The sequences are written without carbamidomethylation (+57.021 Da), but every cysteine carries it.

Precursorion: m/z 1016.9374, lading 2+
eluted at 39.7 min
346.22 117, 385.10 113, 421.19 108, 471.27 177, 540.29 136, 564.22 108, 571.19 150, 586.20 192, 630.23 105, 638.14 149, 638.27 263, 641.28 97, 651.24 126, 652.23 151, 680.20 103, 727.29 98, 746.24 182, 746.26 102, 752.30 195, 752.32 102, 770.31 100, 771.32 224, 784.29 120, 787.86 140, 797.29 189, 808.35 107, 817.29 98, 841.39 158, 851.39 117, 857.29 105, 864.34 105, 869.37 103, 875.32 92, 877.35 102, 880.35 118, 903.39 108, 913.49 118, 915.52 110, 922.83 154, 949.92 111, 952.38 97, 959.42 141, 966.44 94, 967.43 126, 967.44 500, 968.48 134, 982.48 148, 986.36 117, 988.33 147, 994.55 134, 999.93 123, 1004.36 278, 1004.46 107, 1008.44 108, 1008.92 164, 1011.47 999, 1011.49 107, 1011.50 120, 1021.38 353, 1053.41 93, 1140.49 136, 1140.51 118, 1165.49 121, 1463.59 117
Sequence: ELY[Phospho]ANVVLGDDSLNDCR
Conf.: 0.90
Modified residues: phosphorylation on Y3
Elemental formula: C81H130N23O34PS
Matched intensity: 9%
Cleavages seen: 4 of 16
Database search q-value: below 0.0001
Neutral mass: 2031.860 Da
Residues whose order the peaks leave open: E1-V6, G9-L13, N14-R17
Assigned peaks:
346.22 117 = unknown, 385.10 113 = unknown, 421.19 108 = unknown, 471.27 177 = unknown, 540.29 136 = unknown, 564.22 108 = y4, 571.19 150 = unknown, 586.20 192 = unknown, 630.23 105 = unknown, 638.14 149 = unknown, 638.27 263 = unknown, 641.28 97 = unknown, 651.24 126 = unknown, 652.23 151 = unknown, 680.20 103 = unknown, 727.29 98 = unknown, 746.24 182 = unknown, 746.26 102 = unknown, 752.30 195 = b6-18, 752.32 102 = unknown, 770.31 100 = b6, 771.32 224 = unknown, 784.29 120 = unknown, 787.86 140 = unknown, 797.29 189 = unknown, 808.35 107 = unknown, 817.29 98 = unknown, 841.39 158 = a7, 851.39 117 = unknown, 857.29 105 = unknown, 864.34 105 = unknown, 869.37 103 = b7, 875.32 92 = unknown, 877.35 102 = unknown, 880.35 118 = unknown, 903.39 108 = unknown, 913.49 118 = unknown, 915.52 110 = unknown, 922.83 154 = unknown, 949.92 111 = unknown, 952.38 97 = unknown, 959.42 141 = unknown, 966.44 94 = unknown, 967.43 126 = unknown, 967.44 500 = unknown, 968.48 134 = unknown, 982.48 148 = b8, 986.36 117 = unknown, 988.33 147 = unknown, 994.55 134 = unknown, 999.93 123 = unknown, 1004.36 278 = unknown, 1004.46 107 = unknown, 1008.44 108 = prec-17^2+, 1008.92 164 = unknown, 1011.47 999 = unknown, 1011.49 107 = unknown, 1011.50 120 = unknown, 1021.38 353 = unknown, 1053.41 93 = unknown, 1140.49 136 = unknown, 1140.51 118 = unknown, 1165.49 121 = unknown, 1463.59 117 = unknown

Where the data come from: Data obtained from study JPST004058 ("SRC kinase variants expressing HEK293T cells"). Organism(s): Homo sapiens. The sample: strain: HEK293T; material: cell lysate; extract: TiO2 phosphopeptide enrichment. Enzymatic digestion was performed using trypsin.